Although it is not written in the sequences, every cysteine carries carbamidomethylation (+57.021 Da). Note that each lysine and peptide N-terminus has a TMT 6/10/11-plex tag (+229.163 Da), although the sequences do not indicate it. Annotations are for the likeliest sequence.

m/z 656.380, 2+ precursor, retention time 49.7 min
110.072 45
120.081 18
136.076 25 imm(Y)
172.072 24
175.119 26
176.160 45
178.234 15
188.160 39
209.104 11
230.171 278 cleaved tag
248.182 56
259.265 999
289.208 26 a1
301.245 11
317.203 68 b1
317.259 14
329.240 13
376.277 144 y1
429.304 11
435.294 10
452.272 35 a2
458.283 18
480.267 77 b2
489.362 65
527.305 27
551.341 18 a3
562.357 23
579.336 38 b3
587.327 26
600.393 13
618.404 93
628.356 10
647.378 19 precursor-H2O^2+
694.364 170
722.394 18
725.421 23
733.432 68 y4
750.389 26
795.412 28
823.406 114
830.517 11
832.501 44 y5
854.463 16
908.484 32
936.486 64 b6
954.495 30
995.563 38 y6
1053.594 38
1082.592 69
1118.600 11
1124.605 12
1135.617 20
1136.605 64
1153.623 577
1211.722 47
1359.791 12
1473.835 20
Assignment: SYVEEVK
Confidence: 0.70
Alternatives: something unlisted (confidence 0.30)
Observed mass: 1310.745 Da

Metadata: The sample was taken from Bacillus subtilis PY79. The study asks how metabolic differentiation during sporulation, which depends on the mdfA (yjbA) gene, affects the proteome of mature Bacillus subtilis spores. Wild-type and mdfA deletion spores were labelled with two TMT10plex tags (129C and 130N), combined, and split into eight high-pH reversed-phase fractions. Sample conditions: strain: PY79; material: mature spores; extract: high pH reversed-phase peptide fraction; fraction: 3. Cleavage enzyme: trypsin. Spectra from Orbitrap Fusion.